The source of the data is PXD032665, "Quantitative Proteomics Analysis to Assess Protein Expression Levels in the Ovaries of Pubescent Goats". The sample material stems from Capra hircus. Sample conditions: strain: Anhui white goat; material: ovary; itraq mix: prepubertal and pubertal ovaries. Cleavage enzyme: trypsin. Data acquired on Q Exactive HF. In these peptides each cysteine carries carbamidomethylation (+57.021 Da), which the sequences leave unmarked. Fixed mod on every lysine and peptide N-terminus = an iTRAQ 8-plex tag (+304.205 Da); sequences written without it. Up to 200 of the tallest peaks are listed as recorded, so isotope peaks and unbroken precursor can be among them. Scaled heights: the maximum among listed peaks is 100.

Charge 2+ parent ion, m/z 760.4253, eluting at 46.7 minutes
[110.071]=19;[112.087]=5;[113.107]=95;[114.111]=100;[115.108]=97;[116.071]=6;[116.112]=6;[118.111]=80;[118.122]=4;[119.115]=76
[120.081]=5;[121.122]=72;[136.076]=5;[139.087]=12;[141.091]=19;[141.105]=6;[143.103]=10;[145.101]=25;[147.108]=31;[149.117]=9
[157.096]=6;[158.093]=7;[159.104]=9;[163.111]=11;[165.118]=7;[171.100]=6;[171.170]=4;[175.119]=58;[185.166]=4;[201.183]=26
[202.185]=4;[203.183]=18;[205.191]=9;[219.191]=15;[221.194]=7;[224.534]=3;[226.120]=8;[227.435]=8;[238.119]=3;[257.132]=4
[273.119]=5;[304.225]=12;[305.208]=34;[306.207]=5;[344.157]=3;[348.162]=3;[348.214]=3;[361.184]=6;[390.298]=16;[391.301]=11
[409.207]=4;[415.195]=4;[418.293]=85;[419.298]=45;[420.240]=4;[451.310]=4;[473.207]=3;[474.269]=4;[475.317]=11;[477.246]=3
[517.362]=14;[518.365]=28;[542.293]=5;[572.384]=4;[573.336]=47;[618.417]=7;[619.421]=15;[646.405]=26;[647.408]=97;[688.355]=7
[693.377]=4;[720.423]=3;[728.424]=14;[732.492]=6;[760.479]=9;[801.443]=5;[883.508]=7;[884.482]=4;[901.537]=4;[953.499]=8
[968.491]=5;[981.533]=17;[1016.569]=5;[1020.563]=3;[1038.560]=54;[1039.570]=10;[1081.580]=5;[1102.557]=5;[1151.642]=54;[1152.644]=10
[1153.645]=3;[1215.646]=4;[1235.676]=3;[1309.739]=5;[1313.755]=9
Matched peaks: 175.119 = y1 +R, 361.184 = y3 +AD, 474.269 = y4 +L, 573.336 = y5 +V, 688.355 = y6 +D, 801.443 = y7 +L, 1102.557 = y10 +GPM(+15.99), 418.293 = b1 +L, 475.317 = b2 +G, 158.093 = y1-17, 273.119 = y2-17, 344.157 = y3-17, 884.482 = y8-64, 981.533 = y9-64, 1038.560 = y10-64, 390.298 = a1, 728.424 = precursor-64(2+), 473.207 = int. PM(+15.99)LD, 112.087 = immonium R-17, 113.107 = tag reporter, 114.111 = tag reporter, 115.108 = tag reporter, 116.112 = tag reporter, 118.111 = tag reporter, 118.122 = tag reporter, 119.115 = tag reporter, 121.122 = tag reporter, 419.298 = b1 13C, 1039.570 = y10-64 13C
Proposed sequence: LGPM(+15.99)LDVLADR
Confidence: 99%
Mods: oxidation on M4 | Molecular formula: C59[13C]7H114N17[15N]O20S | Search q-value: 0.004 | Neutral mass: 1518.836 Da | Residues the ladder does not order: P3-M4, A9-D10